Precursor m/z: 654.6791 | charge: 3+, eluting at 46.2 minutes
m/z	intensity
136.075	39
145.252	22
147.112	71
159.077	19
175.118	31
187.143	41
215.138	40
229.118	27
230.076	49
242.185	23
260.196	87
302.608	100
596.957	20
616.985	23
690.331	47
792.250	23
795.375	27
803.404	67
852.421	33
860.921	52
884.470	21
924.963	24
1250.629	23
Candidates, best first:
- IKDNLQGDFKLDAEDLK 0.90
Modified residues: none
Share of listed intensity explained: 55%
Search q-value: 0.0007
Organism: Aspergillus brasiliensis
Identified fragments: 147.112 y1, 229.118 int LD, 230.076 int DN, 242.185 b2, 260.196 y2, 690.331 y6, 803.404 y7, 852.421 y15-NH3++, 860.921 y15++, 924.963 y16++, 1250.629 y11

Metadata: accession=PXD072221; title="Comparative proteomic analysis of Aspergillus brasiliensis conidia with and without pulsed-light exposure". Species sampled: Aspergillus brasiliensis CBS 101740. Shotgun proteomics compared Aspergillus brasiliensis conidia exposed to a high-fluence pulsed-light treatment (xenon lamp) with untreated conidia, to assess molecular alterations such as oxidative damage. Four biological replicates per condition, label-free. Proteins briefly migrated in SDS-PAGE, excised as a single band, cysteines alkylated, trypsin digested; label-free LC-MS/MS on a Q Exactive HF. Recorded for this sample: strain: CBS 101740; material: conidia; treatment: untreated control; dose: 0 J/cm2. The proteins had been digested by trypsin. MS/MS acquired on Q Exactive HF.